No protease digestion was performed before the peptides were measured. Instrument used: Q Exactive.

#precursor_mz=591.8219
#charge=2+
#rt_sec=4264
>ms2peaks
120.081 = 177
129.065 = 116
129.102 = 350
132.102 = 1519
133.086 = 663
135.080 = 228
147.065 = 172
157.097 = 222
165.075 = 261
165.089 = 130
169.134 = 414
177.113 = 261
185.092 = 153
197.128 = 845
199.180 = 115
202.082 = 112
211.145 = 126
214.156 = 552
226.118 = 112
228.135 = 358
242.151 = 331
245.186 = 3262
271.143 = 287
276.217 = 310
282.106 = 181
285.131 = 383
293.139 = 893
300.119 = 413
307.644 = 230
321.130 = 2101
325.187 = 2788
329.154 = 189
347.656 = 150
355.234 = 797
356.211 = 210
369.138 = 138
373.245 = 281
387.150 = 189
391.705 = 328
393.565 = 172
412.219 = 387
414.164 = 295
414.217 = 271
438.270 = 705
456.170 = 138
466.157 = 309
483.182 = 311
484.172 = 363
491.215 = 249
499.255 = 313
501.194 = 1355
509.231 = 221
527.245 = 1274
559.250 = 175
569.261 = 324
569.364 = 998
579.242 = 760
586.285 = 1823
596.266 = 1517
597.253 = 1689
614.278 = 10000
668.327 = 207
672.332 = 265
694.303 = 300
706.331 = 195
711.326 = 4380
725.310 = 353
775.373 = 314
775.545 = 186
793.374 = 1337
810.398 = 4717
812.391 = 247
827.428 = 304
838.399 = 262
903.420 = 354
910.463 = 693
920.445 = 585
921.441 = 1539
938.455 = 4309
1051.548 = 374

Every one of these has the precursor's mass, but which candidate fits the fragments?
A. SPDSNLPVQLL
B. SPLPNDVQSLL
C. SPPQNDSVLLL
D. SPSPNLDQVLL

Option A, SPDSNLPVQLL. Ion types: b and y; matched: 13 for A, 5 for B, 5 for C and 6 for D.

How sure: 98%
Ion assignments: 132.102 = y1+ | 157.097 = a2+ | 169.134 = internal-PV-CO | 185.092 = b2+ | 197.128 = internal-PV | 202.082 = internal-SN | 211.145 = internal-LP | 214.156 = internal-QL-CO | 228.135 = internal-NL | 242.151 = internal-QL | 245.186 = y2+ | 282.106 = b3-H2O+ | 300.119 = b3+ | 325.187 = internal-NLP | 355.234 = y3-H2O+ | 369.138 = b4-H2O+ | 373.245 = y3+ | 387.150 = b4+ | 412.219 = internal-SNLP | 414.164 = internal-PDSN | 438.270 = internal-LPVQ | 483.182 = b5-H2O+ | 484.172 = b5-NH3+ | 501.194 = b5+ | 527.245 = internal-PDSNL | 569.364 = y5+ | 586.285 = a6+ | 596.266 = b6-H2O+ | 597.253 = b6-NH3+ | 614.278 = b6+ | 694.303 = b7-NH3+ | 711.326 = b7+ | 793.374 = b8-NH3+ | 810.398 = b8+ | 910.463 = a9+ | 920.445 = b9-H2O+ | 938.455 = b9+ | 1051.548 = b10+